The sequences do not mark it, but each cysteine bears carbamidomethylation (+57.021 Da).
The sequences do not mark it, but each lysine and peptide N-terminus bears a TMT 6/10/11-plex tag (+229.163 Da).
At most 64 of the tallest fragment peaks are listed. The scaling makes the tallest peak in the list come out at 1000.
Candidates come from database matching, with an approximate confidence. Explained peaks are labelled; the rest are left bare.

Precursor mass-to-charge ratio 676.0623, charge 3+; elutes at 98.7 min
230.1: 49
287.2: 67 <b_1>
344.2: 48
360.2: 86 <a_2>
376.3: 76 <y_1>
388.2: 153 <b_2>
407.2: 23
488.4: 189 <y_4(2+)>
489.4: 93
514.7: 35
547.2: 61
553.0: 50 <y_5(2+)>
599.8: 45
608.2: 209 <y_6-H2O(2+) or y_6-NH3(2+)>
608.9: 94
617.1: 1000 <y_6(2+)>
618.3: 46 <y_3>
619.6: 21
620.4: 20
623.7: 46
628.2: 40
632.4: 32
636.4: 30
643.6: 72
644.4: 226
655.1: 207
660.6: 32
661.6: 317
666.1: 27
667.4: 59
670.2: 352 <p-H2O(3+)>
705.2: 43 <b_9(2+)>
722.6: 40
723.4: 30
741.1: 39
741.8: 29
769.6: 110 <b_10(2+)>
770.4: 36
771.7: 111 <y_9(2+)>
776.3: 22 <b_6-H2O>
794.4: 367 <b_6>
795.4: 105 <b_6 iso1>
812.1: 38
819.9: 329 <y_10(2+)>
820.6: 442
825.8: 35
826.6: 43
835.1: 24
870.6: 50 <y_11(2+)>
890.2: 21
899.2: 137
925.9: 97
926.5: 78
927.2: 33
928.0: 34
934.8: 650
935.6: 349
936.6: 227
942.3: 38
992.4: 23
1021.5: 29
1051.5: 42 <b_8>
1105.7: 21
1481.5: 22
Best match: GTPPPDQEKELK
Estimated confidence: almost certain
Mods: only the fixed ones | Bond coverage: 9 of 11 | Neutral mass: 2025.165 Da

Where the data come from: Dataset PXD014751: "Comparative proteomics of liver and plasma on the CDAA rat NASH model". Species: Rattus norvegicus. Conditions of this sample: strain: Han Wistar (RjHan:WI); time: 12 weeks on diet; diet: CDAA and CSAA animals mixed in one TMT plex. Digest: trypsin. The instrument in this experiment was Orbitrap Fusion Lumos; ions were fragmented by CID. MS2 resolution: low (0.5 m/z tolerance).